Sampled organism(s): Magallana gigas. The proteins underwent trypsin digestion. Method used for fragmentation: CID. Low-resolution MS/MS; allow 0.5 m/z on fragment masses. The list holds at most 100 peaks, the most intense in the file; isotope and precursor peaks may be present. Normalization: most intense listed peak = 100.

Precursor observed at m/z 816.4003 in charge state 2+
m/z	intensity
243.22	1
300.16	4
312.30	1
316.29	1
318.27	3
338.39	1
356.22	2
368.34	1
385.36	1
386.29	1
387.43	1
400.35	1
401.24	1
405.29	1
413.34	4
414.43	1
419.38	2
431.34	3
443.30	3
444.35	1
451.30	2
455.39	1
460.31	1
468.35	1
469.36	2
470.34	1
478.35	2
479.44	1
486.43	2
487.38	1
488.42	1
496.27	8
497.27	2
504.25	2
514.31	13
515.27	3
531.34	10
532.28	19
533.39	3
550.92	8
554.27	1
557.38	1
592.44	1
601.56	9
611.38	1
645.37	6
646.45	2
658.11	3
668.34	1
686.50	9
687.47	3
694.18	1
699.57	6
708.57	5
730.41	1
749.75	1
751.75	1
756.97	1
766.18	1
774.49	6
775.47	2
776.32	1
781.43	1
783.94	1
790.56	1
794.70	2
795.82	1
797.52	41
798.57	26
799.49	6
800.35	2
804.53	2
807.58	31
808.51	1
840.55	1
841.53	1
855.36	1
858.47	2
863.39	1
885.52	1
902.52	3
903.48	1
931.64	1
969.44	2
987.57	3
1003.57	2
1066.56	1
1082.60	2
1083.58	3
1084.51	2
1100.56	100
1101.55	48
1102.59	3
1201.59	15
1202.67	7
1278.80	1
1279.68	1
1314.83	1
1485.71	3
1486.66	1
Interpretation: TDTLTPTQENPC[+71.0371]LK, probability 70%
Observed mass: 1630.786 Da
Assignments: 1100.56 (y9) | 807.58 (precursor-H2O++) | 532.28 (b5) | 1201.59 (y10) | 514.31 (b5-H2O or y4-NH3) | 531.34 (y4) | 601.56 (y10++) | 550.92 (y9++) | 1202.67 (y10 iso1) | 699.57 (y12-H2O++) | 774.49 (y6) | 645.37 (y5) | 708.57 (y12++) | 413.34 (b4-H2O) | 300.16 (b3-H2O) | 902.52 (y7) | 1485.71 (b13) | 987.57 (b9) | 431.34 (b4) | 533.39 (b5 iso1) | 658.11 (y11++) | 318.27 (b3) | 1082.60 (y9-H2O) | 969.44 (b9-H2O) | 646.45 (y5 iso1) | 1003.57 (y8) | 775.47 (y6 iso1) | 1486.66 (b13 iso1) | 903.48 (y7 iso1) | 414.43 (b4-H2O iso1)